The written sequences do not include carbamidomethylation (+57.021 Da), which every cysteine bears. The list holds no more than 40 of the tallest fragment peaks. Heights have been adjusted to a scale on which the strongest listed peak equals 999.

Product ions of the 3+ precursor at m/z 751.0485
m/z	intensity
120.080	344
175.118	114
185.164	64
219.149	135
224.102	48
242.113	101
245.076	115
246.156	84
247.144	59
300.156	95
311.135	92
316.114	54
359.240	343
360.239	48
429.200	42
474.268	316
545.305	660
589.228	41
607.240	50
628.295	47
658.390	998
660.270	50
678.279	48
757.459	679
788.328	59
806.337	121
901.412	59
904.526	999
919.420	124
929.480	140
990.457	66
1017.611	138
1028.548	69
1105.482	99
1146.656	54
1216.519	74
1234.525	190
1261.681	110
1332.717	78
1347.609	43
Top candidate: ATSMSEAQLADEIFVIADLAR, 99%
PTMs: none; Theoretical neutral mass: 2250.1202 Da; Error: +1.5 ppm; Bonds covered: 15 of 20; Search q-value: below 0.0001; Protein match: ESX-1 secretion-associated protein EspH (espH, O69732); Protein positions: 94-114; Taxon: Mycobacterium tuberculosis
Matched peaks:
imm. F	120.08
y(1)	175.12
int FV-CO	219.15
b(3)-H2O	242.11
int DE	245.08
y(2)	246.16
int FV	247.14
int LAD	300.16
int ADE	316.11
y(3)	359.24
int LADE	429.20
y(4)	474.27
y(5)	545.31
b(6)-H2O	589.23
b(6)	607.24
y(6)	658.39
b(7)-H2O	660.27
b(7)	678.28
y(7)	757.46
b(8)-H2O	788.33
b(8)	806.34
b(9)-H2O	901.41
y(8)	904.53
b(9)	919.42
b(10)	990.46
y(9)	1017.61
b(11)	1105.48
y(10)	1146.66
b(12)-H2O	1216.52
b(12)	1234.53
y(11)	1261.68
y(12)	1332.72
b(13)	1347.61

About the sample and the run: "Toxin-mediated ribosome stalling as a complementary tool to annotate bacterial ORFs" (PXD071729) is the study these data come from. The sample was sourced from Mycobacterium tuberculosis H37Rv. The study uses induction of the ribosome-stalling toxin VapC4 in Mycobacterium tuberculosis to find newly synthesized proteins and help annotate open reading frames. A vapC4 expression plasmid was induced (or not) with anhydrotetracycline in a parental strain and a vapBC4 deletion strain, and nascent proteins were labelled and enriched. For digestion, trypsin was used. Tandem mass spectra were obtained on Orbitrap Eclipse.